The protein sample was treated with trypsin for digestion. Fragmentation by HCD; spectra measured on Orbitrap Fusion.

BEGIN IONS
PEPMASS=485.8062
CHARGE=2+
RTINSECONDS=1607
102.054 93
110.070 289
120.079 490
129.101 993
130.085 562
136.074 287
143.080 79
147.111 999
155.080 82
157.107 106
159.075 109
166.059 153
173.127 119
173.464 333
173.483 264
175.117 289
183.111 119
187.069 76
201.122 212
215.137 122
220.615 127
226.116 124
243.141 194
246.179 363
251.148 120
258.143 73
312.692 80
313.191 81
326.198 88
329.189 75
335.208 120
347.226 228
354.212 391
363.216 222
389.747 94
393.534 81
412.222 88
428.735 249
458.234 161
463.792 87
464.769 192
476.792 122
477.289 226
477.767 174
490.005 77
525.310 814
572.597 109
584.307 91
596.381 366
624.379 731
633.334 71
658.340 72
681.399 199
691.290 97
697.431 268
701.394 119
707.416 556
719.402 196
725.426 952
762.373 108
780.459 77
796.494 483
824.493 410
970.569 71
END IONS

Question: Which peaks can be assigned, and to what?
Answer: 147.11 y1, 129.10 y1-18, 725.43 b7, 525.31 b5, 624.38 b6, 130.09 y1-17, 707.42 b7-18, 796.49 y8-18, 824.49 b8, 354.21 b7-18(2+), 596.38 a6, 246.18 y2, 697.43 a7, 347.23 y3, 477.29 parent-17(2+), 363.22 b7(2+), 201.12 int. VT, 476.79 parent-18(2+), 215.14 y4-17(2+), 183.11 int. VT-18, 173.13 int. VT-28, 159.08 int. GT, 312.69 b6(2+)

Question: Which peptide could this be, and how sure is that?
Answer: RGTPIVTVK
Reliability: probable, 95%

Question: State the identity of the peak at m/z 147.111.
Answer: What appears at m/z 147.111 is y1, namely the last residue (K), charge 1+.

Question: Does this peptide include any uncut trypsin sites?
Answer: Missed sites: 1, after R1.

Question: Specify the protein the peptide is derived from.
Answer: Macrophage-capping protein (ROHU_011763, A0A498LLC5), residues 811 to 819; it is shared, with other genes numbering 1.

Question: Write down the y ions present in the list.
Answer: y1, y2 and y3.